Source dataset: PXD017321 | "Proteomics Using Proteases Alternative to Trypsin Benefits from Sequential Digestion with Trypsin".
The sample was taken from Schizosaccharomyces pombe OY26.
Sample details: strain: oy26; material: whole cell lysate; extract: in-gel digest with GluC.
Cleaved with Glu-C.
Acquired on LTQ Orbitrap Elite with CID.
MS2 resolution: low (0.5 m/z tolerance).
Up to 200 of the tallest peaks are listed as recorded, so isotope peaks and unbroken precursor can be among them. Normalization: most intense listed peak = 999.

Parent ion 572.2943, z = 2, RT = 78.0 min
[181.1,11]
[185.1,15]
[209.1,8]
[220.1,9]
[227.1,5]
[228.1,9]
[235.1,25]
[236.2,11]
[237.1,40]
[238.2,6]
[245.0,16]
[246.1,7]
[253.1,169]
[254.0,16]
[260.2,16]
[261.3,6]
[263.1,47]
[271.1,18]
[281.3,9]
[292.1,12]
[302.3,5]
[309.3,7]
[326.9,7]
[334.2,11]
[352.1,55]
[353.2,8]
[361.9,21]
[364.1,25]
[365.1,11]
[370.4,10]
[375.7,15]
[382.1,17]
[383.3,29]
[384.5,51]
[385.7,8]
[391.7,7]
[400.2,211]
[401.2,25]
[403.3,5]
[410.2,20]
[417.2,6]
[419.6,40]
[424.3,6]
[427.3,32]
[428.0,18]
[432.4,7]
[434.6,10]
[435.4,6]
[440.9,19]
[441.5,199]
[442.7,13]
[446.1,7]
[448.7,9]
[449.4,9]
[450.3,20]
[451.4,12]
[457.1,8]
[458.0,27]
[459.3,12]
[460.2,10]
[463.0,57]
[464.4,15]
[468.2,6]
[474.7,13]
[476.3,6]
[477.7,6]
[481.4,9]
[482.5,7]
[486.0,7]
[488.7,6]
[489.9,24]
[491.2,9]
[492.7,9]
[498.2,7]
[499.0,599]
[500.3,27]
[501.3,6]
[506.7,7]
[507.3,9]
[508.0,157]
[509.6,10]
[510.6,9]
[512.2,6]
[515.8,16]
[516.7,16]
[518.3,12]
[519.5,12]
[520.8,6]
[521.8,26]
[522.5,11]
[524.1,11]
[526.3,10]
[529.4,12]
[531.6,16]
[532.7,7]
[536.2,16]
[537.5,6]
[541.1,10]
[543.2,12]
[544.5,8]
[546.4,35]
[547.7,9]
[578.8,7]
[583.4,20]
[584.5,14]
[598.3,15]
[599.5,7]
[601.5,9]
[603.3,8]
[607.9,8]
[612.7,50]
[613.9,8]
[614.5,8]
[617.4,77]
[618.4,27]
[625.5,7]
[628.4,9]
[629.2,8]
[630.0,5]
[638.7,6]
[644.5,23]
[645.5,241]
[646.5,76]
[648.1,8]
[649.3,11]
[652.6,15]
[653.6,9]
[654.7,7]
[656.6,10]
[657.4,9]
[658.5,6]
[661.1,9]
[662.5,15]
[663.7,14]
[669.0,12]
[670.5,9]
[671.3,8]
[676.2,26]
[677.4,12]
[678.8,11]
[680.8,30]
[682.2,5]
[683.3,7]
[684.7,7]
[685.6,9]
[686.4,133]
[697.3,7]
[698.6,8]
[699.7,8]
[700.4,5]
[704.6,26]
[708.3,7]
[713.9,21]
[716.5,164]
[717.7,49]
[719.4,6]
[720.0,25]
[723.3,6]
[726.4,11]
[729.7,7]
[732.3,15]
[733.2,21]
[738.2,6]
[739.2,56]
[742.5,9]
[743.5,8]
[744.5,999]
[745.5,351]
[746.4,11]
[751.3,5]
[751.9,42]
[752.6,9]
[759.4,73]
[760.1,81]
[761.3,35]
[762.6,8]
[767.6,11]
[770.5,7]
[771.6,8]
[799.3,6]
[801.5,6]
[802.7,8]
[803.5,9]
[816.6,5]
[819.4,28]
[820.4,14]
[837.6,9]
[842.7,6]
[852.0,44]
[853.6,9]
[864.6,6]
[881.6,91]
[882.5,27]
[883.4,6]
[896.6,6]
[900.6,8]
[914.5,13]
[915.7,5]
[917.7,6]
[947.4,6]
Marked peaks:
263.1 y2 +DE
400.2 y3 +H
383.3 b3 +[+42.0106]-ALR
546.4 b4 +Y
645.5 b5 +V
744.5 b6 +V
881.6 b7 +H
441.5 b7²⁺
499.0 b8²⁺ +D
617.4 a5
716.5 a6
401.2 y3 M+1
646.5 b5 M+1
745.5 b6 M+1
882.5 b7 M+1
Putative peptide: [+42.0106]-ALRYVVHDE
ID confidence: very strong, 99%
Other contenders: none close
Modified residues: acetylation on the N-terminus | Chemical formula: C51H78N14O16 | Theoretical neutral mass: 1142.5720 Da | Bonds covered: 6 of 8 | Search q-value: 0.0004 | From protein: Zinc-type alcohol dehydrogenase-like protein C1773.06c (SPBC1773.06c, O94564) | Position in protein: 2-10 | Stretches of unproven order: A1-R3